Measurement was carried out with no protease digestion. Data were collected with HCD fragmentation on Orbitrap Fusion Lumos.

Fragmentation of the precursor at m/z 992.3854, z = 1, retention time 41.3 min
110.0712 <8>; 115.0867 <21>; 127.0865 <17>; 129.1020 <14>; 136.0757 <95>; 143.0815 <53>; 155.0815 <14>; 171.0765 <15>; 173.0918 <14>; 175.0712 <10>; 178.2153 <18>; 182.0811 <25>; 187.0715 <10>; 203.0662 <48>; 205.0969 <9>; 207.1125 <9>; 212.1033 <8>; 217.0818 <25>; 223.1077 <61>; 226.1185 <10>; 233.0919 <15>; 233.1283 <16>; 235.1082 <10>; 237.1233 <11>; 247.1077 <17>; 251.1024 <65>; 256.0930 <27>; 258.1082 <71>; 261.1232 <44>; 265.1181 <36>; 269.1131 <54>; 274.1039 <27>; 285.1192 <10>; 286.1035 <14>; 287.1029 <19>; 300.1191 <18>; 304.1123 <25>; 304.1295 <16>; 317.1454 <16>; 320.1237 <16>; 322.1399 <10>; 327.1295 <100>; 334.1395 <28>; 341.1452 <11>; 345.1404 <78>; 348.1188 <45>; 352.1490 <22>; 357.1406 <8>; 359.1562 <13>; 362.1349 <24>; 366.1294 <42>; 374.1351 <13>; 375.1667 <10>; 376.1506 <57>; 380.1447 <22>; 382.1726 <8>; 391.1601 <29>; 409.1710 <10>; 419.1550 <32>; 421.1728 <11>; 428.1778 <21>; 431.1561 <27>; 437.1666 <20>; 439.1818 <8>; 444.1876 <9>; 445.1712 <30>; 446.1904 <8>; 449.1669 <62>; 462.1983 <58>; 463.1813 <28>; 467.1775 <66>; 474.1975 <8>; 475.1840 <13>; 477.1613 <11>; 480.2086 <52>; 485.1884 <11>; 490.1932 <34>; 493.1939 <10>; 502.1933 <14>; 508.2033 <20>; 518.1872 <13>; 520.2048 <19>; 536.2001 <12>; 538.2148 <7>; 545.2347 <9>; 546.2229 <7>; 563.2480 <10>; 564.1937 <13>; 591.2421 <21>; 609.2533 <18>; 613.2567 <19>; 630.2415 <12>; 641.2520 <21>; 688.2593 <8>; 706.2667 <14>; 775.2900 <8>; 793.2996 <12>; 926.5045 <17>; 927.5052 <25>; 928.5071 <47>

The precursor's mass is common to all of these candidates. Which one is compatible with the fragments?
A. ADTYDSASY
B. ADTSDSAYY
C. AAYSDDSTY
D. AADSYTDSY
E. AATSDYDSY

D.

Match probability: 99%
Identified fragments:
- 327.1295: b4-H2O
- 136.0757: Imm-Y
- 345.1404: b4
- 258.1082: b3
- 467.1775: y4-H2O
- 251.1024: y2-H2O
- 269.1131: y2
- 143.0815: b2
- 480.2086: a5
- 366.1294: y3-H2O
- 490.1932: b5-H2O
- 334.1395: internal-SYT-H2O
- 274.1039: internal-ADS
- 256.0930: internal-ADS-H2O
- 304.1123: internal-TDS
- 182.0811: y1
- 362.1349: internal-YTD-H2O
- 380.1447: internal-YTD
- 352.1490: internal-SYT
- 591.2421: b6-H2O
- 115.0867: a2
- 508.2033: b5
- 437.1666: internal-ADSY
- 609.2533: b6
- 317.1454: a4
- 286.1035: internal-TDS-H2O
- 706.2667: b7-H2O
- 793.2996: b8-H2O
- 630.2415: y5-H2O
- 485.1884: y4